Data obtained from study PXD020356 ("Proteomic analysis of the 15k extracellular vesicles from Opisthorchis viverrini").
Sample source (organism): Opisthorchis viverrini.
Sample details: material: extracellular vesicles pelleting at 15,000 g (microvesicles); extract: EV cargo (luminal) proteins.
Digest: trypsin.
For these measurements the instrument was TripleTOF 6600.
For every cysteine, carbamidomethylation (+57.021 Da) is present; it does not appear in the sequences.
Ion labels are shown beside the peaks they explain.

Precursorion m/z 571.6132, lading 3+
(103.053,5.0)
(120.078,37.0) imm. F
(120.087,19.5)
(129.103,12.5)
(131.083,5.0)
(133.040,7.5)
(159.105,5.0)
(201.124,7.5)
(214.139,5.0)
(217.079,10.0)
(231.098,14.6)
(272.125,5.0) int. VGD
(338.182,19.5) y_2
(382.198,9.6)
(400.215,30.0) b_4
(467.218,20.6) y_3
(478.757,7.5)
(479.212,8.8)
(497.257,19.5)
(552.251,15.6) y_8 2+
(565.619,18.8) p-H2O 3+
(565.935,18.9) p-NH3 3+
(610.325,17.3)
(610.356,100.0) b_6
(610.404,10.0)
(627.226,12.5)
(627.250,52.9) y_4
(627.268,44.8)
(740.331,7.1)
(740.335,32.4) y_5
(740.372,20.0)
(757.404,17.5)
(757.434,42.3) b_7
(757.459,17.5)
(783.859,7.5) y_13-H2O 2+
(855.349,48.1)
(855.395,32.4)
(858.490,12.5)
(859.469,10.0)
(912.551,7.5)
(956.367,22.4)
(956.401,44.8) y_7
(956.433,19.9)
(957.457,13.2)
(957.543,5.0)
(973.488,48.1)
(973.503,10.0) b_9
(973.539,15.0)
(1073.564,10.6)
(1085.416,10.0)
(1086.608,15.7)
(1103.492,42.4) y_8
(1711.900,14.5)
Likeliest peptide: KVGDPLFTDICEYR
Assignment confidence: 0.99
Modifications: only the fixed ones
Share of listed intensity explained: 47%
Backbone bonds with an ion: 7 of 13